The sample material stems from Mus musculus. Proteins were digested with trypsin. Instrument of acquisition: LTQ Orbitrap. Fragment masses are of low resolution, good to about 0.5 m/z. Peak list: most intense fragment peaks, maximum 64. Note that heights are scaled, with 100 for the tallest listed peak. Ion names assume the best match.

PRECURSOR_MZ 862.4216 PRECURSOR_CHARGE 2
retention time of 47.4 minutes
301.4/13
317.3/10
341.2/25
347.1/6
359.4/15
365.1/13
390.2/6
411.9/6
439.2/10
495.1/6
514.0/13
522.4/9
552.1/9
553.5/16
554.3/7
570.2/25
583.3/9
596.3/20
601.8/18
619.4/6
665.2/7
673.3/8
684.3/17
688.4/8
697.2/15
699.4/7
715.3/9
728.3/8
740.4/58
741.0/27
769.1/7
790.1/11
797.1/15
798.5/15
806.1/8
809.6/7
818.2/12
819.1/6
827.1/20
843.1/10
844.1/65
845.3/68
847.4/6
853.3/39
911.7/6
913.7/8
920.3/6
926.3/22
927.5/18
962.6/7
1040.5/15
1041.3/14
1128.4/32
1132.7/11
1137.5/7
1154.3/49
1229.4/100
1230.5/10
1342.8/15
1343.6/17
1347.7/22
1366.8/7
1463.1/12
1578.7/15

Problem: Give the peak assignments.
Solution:
* 359.4 = y3
* 570.2 = y5
* 684.3 = y6
* 926.3 = y8
* 1128.4 = y10
* 1229.4 = y11
* 1342.8 = y12
* 740.4 = y13(2+)
* 806.1 = y14(2+)
* 495.1 = b4
* 596.3 = b5
* 798.5 = b7
* 1040.5 = b9
* 1154.3 = b10
* 341.2 = y3-H2O
* 552.1 = y5-H2O
* 390.2 = y7-H2O(2+)
* 665.2 = b6-H2O
* 1137.5 = b10-NH3
* 1347.7 = b12-H2O
* 797.1 = y14-H2O(2+) or y7
* 853.3 = precursor-H2O(2+)
* 1230.5 = y11 M+1

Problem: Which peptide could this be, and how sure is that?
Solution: LMHLTSDELNPNPDK
Assignment confidence: 99%

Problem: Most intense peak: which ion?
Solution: The peak at m/z 1229.4 is y11: the last 11 residues (TSDELNPNPDK), charge 1+.

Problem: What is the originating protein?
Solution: NudC domain-containing protein 1 (Nudcd1, Q6PIP5), residues 382 to 396.